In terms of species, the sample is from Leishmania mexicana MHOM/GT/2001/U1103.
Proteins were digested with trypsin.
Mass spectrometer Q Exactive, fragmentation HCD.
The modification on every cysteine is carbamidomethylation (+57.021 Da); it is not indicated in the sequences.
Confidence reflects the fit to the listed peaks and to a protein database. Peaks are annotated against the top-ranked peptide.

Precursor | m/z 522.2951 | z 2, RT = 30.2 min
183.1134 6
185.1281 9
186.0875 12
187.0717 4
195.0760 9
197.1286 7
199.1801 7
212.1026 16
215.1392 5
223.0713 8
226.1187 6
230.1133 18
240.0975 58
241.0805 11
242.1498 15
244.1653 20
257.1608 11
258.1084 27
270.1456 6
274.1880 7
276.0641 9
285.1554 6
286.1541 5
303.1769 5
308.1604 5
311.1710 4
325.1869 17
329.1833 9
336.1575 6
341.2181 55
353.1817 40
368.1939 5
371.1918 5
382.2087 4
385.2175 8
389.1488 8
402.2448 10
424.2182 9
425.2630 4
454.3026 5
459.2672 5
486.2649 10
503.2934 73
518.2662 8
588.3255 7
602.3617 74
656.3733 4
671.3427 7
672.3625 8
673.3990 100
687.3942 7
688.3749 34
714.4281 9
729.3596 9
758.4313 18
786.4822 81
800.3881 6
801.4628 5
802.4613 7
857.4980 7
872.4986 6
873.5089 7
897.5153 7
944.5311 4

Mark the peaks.
y2 274.1880; y3 402.2448; y4 503.2934; y5 602.3617; y6 673.3990; y7 786.4822; b2 258.1084; b3 371.1918; y2-NH3 257.1608; y3-NH3 385.2175; y4-NH3 486.2649; y6-NH3 656.3733; y8-NH3 897.5153; b2-H2O 240.0975; b2-NH3 241.0805; b3-H2O 353.1817; b4-H2O 424.2182; a2 230.1133; int LA 185.1281; int QL 242.1498; int VTQ-H2O 311.1710; int VTQ 329.1833

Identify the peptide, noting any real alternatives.
EQLAVTQVR
Assignment confidence: 0.99
Apparently also in the isolation window: NAVAVYHLR, charge 2, m/z 521.79; its peaks: b2 186.0875; b3 285.1554; y3 425.2630; y4 588.3255; y5 687.3942; y6 758.4313; y7 857.4980